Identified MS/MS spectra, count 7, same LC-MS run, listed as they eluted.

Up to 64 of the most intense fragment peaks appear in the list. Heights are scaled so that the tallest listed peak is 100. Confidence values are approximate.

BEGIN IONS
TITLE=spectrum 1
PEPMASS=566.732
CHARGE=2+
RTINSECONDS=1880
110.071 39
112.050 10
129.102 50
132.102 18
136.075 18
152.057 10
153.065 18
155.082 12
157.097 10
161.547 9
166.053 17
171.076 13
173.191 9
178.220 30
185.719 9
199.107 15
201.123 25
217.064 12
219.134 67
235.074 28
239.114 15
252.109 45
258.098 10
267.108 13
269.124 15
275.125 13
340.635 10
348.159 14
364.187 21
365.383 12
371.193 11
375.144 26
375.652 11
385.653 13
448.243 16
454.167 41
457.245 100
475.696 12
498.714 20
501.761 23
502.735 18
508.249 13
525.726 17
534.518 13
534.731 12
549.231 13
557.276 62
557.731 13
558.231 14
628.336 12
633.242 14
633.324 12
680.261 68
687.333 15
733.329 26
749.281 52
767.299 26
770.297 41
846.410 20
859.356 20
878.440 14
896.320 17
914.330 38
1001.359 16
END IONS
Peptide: NHSDPESM[Oxidation]SL (almost certain)
Molecular formula: C44H69N13O20S | Bonds covered: 6 of 9 | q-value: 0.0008 | Organism: Homo sapiens | Measured neutral mass: 1131.449 Da | Order not fixed by the main ion series: N1-H2, S3-D4, P5-E6
Labelled peaks: y1 (132.102) | y2 (219.134) | b2 (252.109) | b4 (454.167) | b6 (680.261) | b6++ (340.635) | b7 (767.299) | b8 (914.330) | b9 (1001.359) | y2-H2O (201.123) | y3-H2O (348.159) | b5-H2O++ (267.108) | b7-H2O (749.281) | b7-H2O++ (375.144) | b8-H2O (896.320) | precursor-CH4SO++ (534.731) | precursor-H2O++ (557.731) | Imm-H (110.071) | precursor-H2O++ M+1 (558.231)

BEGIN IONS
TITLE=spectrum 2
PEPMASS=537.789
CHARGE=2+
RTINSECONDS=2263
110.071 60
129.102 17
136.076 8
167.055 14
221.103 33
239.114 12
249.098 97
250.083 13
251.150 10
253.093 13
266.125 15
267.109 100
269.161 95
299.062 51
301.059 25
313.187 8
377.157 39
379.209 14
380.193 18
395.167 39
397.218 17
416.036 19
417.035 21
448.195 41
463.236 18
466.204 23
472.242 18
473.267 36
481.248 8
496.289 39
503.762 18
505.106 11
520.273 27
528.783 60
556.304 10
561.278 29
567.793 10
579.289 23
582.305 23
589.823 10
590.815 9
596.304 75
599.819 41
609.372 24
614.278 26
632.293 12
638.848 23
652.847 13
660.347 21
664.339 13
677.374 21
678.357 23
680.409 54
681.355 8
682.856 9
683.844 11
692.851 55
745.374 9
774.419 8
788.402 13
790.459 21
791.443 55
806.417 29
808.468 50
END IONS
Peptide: EHQAIVQHL (almost certain)
Molecular formula: C47H75N15O14 | Bonds covered: 8 of 8 | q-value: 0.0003 | Organism: Homo sapiens | Measured neutral mass: 1073.563 Da | Order not fixed by the main ion series: none
Labelled peaks: y2 (269.161) | y3 (397.218) | y4 (496.289) | y5 (609.372) | y6 (680.409) | y7 (808.468) | y8++ (473.267) | b2 (267.109) | b3 (395.167) | b4 (466.204) | b5 (579.289) | b6 (678.357) | b7 (806.417) | b8++ (472.242) | y2-H2O (251.150) | y3-H2O (379.209) | y3-NH3 (380.193) | y7-NH3 (791.443) | b2-H2O (249.098) | b3-H2O (377.157) | b4-H2O (448.195) | b5-H2O (561.278) | b6-H2O (660.347) | b7-H2O (788.402) | b8-H2O++ (463.236) | a2 (239.114) | precursor-H2O++ (528.783) | int(HQ) (266.125) | int(QAI) (313.187) | Imm-H (110.071)

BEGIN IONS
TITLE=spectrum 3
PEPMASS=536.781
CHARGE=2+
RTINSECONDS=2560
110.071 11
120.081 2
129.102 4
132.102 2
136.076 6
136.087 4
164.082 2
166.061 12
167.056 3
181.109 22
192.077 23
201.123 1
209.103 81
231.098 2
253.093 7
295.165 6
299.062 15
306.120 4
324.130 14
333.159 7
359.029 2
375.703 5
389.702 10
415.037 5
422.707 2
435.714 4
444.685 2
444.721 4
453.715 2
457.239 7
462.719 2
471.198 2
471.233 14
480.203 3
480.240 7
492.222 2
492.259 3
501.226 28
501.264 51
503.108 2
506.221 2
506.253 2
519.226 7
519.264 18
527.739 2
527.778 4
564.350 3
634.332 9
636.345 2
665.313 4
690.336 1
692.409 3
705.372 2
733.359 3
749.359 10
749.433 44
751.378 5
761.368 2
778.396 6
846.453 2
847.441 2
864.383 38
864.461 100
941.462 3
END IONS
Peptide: AHDGQRIYI (almost certain)
Molecular formula: C47H73N15O14 | Bonds covered: 8 of 8 | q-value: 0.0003 | Organism: Homo sapiens | Measured neutral mass: 1071.547 Da | Order not fixed by the main ion series: none
Labelled peaks: y1 (132.102) | y2 (295.165) | y4 (564.350) | y5 (692.409) | y6 (749.433) | y7 (864.461) | y8++ (501.264) | b2 (209.103) | b3 (324.130) | b6 (665.313) | b6++ (333.159) | b7 (778.396) | b7++ (389.702) | b8 (941.462) | b8++ (471.233) | y7-H2O (846.453) | y8-H2O++ (492.259) | b3-H2O (306.120) | b7-NH3 (761.368) | b8-NH3++ (462.719) | a2 (181.109) | precursor-H2O++ (527.778) | int(HD) (253.093) | Imm-H (110.071) | Imm-Y (136.076)

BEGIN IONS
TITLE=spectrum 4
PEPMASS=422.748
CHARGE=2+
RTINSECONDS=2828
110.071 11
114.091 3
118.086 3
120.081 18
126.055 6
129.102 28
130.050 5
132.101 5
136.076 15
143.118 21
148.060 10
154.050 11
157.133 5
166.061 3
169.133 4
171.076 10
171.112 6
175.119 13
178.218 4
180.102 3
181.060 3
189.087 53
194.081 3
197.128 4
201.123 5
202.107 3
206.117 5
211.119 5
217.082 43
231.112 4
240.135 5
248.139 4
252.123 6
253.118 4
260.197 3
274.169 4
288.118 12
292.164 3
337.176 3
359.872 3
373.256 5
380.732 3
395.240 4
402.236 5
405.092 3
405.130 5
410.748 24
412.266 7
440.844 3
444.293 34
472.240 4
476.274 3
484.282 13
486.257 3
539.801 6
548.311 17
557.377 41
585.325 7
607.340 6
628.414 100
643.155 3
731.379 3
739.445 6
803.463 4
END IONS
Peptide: SEALARVV (almost certain)
Molecular formula: C36H65N11O12 | Bonds covered: 5 of 7 | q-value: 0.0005 | Organism: Homo sapiens | Measured neutral mass: 843.481 Da | Order not fixed by the main ion series: S1-E2, R6-V7
Labelled peaks: y1 (118.086) | y3 (373.256) | y4 (444.293) | y5 (557.377) | y6 (628.414) | b2 (217.082) | b3 (288.118) | b5 (472.240) | y7-H2O (739.445) | a2 (189.087) | int(ALAR) (412.266)

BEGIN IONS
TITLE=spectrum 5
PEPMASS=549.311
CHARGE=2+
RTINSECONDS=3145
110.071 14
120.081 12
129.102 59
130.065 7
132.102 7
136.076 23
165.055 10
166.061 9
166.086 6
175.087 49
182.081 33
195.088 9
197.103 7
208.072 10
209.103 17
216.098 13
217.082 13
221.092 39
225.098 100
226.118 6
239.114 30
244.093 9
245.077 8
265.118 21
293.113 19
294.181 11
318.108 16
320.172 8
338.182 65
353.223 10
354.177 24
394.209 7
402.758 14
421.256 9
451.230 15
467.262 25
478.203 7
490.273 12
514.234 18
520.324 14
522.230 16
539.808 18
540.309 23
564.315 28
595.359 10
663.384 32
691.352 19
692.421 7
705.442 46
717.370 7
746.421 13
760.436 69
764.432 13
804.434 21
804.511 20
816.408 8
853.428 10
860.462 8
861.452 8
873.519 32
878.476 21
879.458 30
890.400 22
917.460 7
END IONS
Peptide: SHLPQQLKF (almost certain)
Molecular formula: C51H80N14O13 | Bonds covered: 6 of 8 | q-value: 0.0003 | Organism: Homo sapiens | Measured neutral mass: 1096.607 Da | Order not fixed by the main ion series: S1-H2
Labelled peaks: y1 (166.086) | y2 (294.181) | y5 (663.384) | y6 (760.436) | y7 (873.519) | b2 (225.098) | b3 (338.182) | b6 (691.352) | b7 (804.434) | b3-H2O (320.172) | b7-NH3++ (394.209) | a2 (197.103) | precursor-H2O++ (540.309) | int(PQQ) (354.177) | int(LPQQ) (467.262) | int(PQQLK) (595.359) | Imm-H (110.071) | Imm-F (120.081)
Further peaks fit a co-eluting peptide: EYVGKVFRV (2+, m/z 548.81): b2 (293.113) | y3 (421.256) | y4 (520.324) | y6 (705.442) | y7 (804.511)

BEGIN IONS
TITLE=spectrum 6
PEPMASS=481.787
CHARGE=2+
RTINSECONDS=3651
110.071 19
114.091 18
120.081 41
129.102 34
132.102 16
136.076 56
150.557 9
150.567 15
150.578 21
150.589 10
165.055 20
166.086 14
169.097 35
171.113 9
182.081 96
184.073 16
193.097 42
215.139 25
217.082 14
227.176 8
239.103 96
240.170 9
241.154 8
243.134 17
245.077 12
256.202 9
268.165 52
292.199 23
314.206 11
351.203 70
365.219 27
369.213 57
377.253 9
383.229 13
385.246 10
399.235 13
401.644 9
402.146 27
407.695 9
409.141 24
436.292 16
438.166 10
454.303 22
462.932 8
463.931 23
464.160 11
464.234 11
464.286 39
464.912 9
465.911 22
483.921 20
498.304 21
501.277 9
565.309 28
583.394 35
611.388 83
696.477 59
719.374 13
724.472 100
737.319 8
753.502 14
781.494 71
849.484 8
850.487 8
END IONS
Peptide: LERVIIGY (almost certain)
Molecular formula: C45H75N11O12 | Bonds covered: 7 of 7 | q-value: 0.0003 | Organism: Homo sapiens | Measured neutral mass: 961.559 Da | Order not fixed by the main ion series: none
Labelled peaks: y1 (182.081) | y2 (239.103) | y7 (849.484) | b2 (243.134) | b3 (399.235) | b4 (498.304) | b5 (611.388) | b6 (724.472) | b7 (781.494) | a2 (215.139) | a5 (583.394) | a6 (696.477) | a7 (753.502) | Imm-Y (136.076) | y7 M+1 (850.487)

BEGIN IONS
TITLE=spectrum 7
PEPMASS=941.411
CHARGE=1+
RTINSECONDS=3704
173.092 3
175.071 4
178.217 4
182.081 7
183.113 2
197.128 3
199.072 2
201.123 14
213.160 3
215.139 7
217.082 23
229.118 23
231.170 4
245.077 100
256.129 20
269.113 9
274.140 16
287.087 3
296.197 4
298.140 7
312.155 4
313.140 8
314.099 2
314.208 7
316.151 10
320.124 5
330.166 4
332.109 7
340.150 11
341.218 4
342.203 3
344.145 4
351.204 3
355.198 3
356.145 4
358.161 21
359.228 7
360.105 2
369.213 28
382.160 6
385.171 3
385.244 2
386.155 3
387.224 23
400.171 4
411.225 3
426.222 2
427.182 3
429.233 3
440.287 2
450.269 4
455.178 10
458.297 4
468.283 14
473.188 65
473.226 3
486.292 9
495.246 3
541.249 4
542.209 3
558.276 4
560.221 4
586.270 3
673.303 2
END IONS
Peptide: DEIDISSY (almost certain)
Molecular formula: C40H60N8O18 | Bonds covered: 6 of 7 | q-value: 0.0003 | Organism: Homo sapiens | Measured neutral mass: 940.404 Da | Order not fixed by the main ion series: D1-E2
Labelled peaks: y1 (182.081) | y2 (269.113) | y3 (356.145) | b2 (245.077) | b3 (358.161) | b4 (473.188) | b5 (586.270) | b6 (673.303) | b4-H2O (455.178) | a2 (217.082) | a3 (330.166) | a5 (558.276) | int(SS) (175.071) | int(IS-H2O) (183.113) | int(IS) (201.123) | int(ID) (229.118) | int(DIS-H2O) (298.140) | int(DIS) (316.151) | int(IDI) (342.203) | int(IDIS) (429.233)

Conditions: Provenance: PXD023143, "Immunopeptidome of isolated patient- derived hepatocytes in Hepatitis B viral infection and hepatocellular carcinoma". Derived from Homo sapiens. HLA-I immunoprecipitation from isolated hepatocytes; peptides eluted with 0.15% TFA, 10 kDa filtered, C18/HLB desalted; nanoLC (50 cm C18, 2 h gradient) on Orbitrap Fusion Lumos, positive mode, DDA with HCD fragmentation. Recorded for this sample: extract: HLA-I bound peptides (immunoprecipitation). Prep note: protease digestion skipped. Setup: Orbitrap Fusion Lumos, HCD.